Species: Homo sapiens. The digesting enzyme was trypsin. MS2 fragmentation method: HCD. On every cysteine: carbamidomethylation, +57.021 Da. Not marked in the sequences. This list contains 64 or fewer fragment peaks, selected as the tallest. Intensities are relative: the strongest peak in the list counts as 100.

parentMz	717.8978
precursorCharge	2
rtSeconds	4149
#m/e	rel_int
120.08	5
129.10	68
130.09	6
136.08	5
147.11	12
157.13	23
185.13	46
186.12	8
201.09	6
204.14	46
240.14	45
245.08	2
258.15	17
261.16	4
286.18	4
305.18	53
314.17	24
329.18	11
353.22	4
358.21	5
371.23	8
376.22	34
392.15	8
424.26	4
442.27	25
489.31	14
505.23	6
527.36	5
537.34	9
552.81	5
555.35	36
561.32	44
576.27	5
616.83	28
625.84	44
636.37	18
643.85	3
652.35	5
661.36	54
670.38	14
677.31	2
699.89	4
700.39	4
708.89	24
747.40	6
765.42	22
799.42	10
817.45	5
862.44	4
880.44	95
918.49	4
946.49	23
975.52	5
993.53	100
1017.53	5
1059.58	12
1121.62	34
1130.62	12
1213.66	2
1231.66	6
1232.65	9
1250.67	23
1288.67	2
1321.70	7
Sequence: IAEKIDEFLATGK
Posterior probability: 0.99
Chemical formula: C65H107N15O21 | Calculated mass: 1433.7766 Da | Mass error: +3.1 ppm | Share of listed intensity explained: 97% | Protein: DNA polymerase beta (POLB, P06746) | Species: Homo sapiens
Ion assignments:
120.08,Imm-F
129.10,y1-H2O
130.09,y1-NH3
147.11,y1
157.13,a2
185.13,b2
186.12,y2-H2O
201.09,int(AE)
204.14,y2
240.14,int(EK-H2O)
245.08,int(DE)
258.15,int(EK)
286.18,a3
305.18,y3
314.17,b3
329.18,int(AEK)
353.22,int(EKI-H2O)
358.21,y4-H2O
371.23,int(EKI)
376.22,y4
392.15,int(DEF)
424.26,b4-H2O
442.27,b4
489.31,y5
505.23,int(IDEF)
527.36,a5
537.34,b5-H2O
552.81,y10-NH3^2+
555.35,b5
561.32,y10^2+
616.83,y11-H2O^2+
625.84,y11^2+
636.37,y6
652.35,y12-H2O^2+
661.36,y12^2+
670.38,b6
708.89,parent-H2O^2+
747.40,y7-H2O
765.42,y7
799.42,b7
862.44,y8-H2O
880.44,y8
918.49,a8
946.49,b8
975.52,y9-H2O
993.53,y9
1059.58,b9
1121.62,y10
1130.62,b10
1213.66,b11-H2O
1231.66,b11
1232.65,y11-H2O
1250.67,y11
1321.70,y12